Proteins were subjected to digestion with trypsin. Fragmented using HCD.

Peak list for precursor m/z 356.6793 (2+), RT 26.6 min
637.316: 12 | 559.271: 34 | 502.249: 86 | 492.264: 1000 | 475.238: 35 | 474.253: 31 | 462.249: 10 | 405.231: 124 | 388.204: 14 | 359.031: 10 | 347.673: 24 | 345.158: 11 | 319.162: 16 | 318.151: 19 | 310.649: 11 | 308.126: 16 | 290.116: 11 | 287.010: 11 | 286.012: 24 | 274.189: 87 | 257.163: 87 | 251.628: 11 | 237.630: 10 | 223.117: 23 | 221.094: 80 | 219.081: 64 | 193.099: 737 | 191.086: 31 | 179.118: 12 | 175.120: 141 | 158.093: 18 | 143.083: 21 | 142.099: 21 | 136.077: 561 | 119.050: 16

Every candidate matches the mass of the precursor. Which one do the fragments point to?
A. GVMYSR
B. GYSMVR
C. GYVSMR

The answer is B. Matching b and y ions: 1 for A, 6 for B and 3 for C.

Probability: 0.95
Fragment matches: 136.077 [Y immonium] | 158.093 [y1-NH3+] | 175.120 [y1+] | 191.086 [int. SM-CO] | 193.099 [a2+] | 219.081 [int. SM] | 221.094 [b2+] | 237.630 [y4-H2O++] | 257.163 [y2-NH3+] | 274.189 [y2+] | 290.116 [b3-H2O+] | 308.126 [b3+] | 318.151 [int. SMV] | 319.162 [y5-H2O++] | 347.673 [precursor-H2O++] | 388.204 [y3-NH3+] | 405.231 [y3+] | 474.253 [y4-H2O+] | 475.238 [y4-NH3+] | 492.264 [y4+] | 637.316 [y5-H2O+]